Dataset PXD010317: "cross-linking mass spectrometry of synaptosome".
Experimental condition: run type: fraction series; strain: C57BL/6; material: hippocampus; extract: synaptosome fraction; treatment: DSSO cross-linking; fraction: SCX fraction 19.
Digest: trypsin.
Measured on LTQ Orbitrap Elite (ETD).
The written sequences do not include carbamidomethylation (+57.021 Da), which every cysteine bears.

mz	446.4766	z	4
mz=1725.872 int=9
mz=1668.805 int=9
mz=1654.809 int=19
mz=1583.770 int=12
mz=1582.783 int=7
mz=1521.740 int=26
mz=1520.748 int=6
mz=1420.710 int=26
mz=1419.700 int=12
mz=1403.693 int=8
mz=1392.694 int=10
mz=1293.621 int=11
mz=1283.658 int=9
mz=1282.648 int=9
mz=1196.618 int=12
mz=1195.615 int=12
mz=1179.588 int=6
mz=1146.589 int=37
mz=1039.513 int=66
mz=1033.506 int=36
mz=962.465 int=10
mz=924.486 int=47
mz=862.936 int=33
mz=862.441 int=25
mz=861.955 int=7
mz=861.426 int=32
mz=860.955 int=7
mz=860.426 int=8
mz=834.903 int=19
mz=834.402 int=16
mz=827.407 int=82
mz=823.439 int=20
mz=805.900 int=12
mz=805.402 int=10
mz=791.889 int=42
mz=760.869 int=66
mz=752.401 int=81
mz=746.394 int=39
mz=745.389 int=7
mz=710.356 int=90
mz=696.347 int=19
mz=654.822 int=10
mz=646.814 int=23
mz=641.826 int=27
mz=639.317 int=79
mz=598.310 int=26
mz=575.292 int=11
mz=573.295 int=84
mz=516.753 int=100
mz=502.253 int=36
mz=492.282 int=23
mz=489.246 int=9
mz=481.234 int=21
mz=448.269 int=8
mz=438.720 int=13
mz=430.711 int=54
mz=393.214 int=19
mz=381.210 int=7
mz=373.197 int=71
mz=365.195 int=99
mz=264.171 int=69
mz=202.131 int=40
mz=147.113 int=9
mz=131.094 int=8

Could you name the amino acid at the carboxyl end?
K (lysine).

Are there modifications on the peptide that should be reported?
Yes, the peptide carries oxidation on M5.

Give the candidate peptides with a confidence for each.
VFEVM[+15.9949]LATDRSHYAK
Estimated probability: 99%
Other possibilities: -

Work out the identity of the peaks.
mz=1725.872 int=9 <unknown>
mz=1668.805 int=9 <z14+H>
mz=1654.809 int=19 <unknown>
mz=1583.770 int=12 <unknown>
mz=1582.783 int=7 <c13>
mz=1521.740 int=26 <z13+H>
mz=1520.748 int=6 <unknown>
mz=1420.710 int=26 <unknown>
mz=1419.700 int=12 <c12>
mz=1403.693 int=8 <unknown>
mz=1392.694 int=10 <z12+H>
mz=1293.621 int=11 <z11+H>
mz=1283.658 int=9 <c11+i>
mz=1282.648 int=9 <c11>
mz=1196.618 int=12 <c10+i>
mz=1195.615 int=12 <c10>
mz=1179.588 int=6 <unknown>
mz=1146.589 int=37 <z10+H>
mz=1039.513 int=66 <c9>
mz=1033.506 int=36 <z9+H>
mz=962.465 int=10 <z8+H>
mz=924.486 int=47 <c8>
mz=862.936 int=33 <unknown>
mz=862.441 int=25 <unknown>
mz=861.955 int=7 <unknown>
mz=861.426 int=32 <z7+H>
mz=860.955 int=7 <unknown>
mz=860.426 int=8 <unknown>
mz=834.903 int=19 <z14^2+i>
mz=834.402 int=16 <z14^2>
mz=827.407 int=82 <c14^2>
mz=823.439 int=20 <c7>
mz=805.900 int=12 <unknown>
mz=805.402 int=10 <unknown>
mz=791.889 int=42 <c13^2>
mz=760.869 int=66 <z13^2>
mz=752.401 int=81 <c6>
mz=746.394 int=39 <z6+H>
mz=745.389 int=7 <z6>
mz=710.356 int=90 <c12^2>
mz=696.347 int=19 <z12^2>
mz=654.822 int=10 <unknown>
mz=646.814 int=23 <z11^2>
mz=641.826 int=27 <c11^2>
mz=639.317 int=79 <c5>
mz=598.310 int=26 <c10^2>
mz=575.292 int=11 <unknown>
mz=573.295 int=84 <z10^2>
mz=516.753 int=100 <z9^2>
mz=502.253 int=36 <z4>
mz=492.282 int=23 <c4>
mz=489.246 int=9 <unknown>
mz=481.234 int=21 <z8^2>
mz=448.269 int=8 <unknown>
mz=438.720 int=13 <unknown>
mz=430.711 int=54 <z7^2>
mz=393.214 int=19 <c3>
mz=381.210 int=7 <unknown>
mz=373.197 int=71 <z6^2>
mz=365.195 int=99 <z3>
mz=264.171 int=69 <c2>
mz=202.131 int=40 <z2>
mz=147.113 int=9 <y1>
mz=131.094 int=8 <z1>

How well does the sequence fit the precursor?
The computed m/z is 446.4765; the error is therefore +0.1 ppm.

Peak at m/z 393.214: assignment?
m/z 393.214 is labelled c3, which refers to the first 3 residues (VFE), charge 1+.